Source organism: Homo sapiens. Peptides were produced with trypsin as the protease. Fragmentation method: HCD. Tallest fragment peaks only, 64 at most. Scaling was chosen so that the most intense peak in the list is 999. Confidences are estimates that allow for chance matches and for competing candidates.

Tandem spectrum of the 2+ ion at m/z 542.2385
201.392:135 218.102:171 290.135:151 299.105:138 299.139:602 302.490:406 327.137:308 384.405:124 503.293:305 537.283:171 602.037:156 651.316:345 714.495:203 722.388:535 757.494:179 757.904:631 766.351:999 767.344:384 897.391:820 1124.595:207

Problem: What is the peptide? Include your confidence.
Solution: WMDNSFQR, probability 99%

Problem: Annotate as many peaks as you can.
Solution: 537.28: y(4), 651.32: y(5), 766.35: y(6), 897.39: y(7), 290.14: a(2)